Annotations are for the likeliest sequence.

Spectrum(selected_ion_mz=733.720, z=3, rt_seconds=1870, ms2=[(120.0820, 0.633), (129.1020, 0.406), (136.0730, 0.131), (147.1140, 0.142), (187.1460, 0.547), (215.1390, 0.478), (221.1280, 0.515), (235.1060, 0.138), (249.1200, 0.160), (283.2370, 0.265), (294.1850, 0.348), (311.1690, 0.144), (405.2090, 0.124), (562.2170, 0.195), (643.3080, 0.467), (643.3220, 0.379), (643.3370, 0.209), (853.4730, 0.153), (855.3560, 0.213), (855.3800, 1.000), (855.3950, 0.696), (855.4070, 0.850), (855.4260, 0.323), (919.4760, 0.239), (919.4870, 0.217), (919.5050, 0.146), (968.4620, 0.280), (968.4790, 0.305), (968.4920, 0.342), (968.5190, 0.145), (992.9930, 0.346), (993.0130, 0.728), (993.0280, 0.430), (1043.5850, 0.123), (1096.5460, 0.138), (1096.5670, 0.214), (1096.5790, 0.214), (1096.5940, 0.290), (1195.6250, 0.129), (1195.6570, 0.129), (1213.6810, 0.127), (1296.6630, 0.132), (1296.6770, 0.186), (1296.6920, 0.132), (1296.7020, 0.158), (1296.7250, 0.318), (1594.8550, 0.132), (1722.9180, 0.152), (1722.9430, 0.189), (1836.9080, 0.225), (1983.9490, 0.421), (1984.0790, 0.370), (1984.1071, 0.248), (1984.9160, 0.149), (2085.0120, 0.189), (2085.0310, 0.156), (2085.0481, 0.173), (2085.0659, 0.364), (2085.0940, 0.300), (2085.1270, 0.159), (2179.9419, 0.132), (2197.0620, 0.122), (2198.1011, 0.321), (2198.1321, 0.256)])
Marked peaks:
m/z 147.11: y1
m/z 294.19: y2
m/z 643.31: y5
m/z 855.40: y7
m/z 968.48: y8
m/z 1096.57: y9
m/z 1195.66: y10
m/z 1296.68: y11
m/z 1594.86: y14
m/z 1722.92: y15
m/z 919.48: y16^2+
m/z 993.01: y17^2+
m/z 215.14: b2
m/z 129.10: y1-H2O
m/z 405.21: y3-H2O
m/z 1213.68: b11-H2O
m/z 187.15: a2
m/z 562.22: int(PDGYE)
m/z 120.08: imm F
Suggested sequence: ITFDQANLTVKLPDGYEFK
Estimated confidence: 99%
Modifications: none
Intensity explained: 35%
Bonds covered: 12 of 18
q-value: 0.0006
Taxon: Homo sapiens
Observed mass: 2198.138 Da
Residues whose order the peaks leave open: I1-T2, A6-L8, P13-D14, G15-E17

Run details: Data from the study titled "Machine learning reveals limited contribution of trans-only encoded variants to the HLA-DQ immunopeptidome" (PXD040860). Organism: Homo sapiens. Enzyme: none (no digestion step). MS/MS acquired on TripleTOF 5600.